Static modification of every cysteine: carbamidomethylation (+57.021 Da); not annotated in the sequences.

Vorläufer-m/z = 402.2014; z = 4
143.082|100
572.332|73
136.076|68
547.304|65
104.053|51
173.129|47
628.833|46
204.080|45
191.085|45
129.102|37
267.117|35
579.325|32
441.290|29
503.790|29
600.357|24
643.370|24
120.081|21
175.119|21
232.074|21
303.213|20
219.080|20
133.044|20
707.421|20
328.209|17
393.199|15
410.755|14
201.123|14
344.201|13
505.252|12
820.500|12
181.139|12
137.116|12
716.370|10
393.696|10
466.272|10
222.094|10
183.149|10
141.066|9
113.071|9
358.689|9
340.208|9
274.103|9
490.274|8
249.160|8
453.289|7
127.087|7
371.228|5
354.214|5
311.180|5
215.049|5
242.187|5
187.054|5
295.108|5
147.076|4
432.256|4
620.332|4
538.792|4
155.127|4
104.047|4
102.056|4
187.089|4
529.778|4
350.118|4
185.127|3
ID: SMMYSGELKFEKR, 70%; else AM(+15.99)MYSGELKFEKR, 15%
More than one peptide fits the precursor and some of the fragments.
Precursor neutral mass: 1604.776 Da
Marked peaks under the best match: 136.076 immonium Y | 547.304 y9 2+ | 104.053 immonium M | 628.833 y10 2+ | 191.085 a2 | 579.325 y4 | 503.790 y8 2+ | 120.081 immonium F | 175.119 y1 | 303.213 y2 | 219.080 b2 | 707.421 y5 | 410.755 y6 2+ | 820.500 y6 | 466.272 y7-H2O 2+ | 274.103 internal SGE | 371.228 internal ELK | 354.214 y5 2+ | 242.187 internal LK | 432.256 y3 | 538.792 y9-NH3 2+ | 102.056 immonium E | 350.118 b3

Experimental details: Source species: Homo sapiens. Experimental condition: extract: whole proteome; method: triplex SILAC (light/medium/heavy), basic reversed-phase fractionation, Q Exactive; silac mix: light DMSO, medium lenalidomide 1 uM, heavy lenalidomide 10 uM; fraction: 07. Proteins were proteolysed with trypsin. Precursor fragmentation: HCD.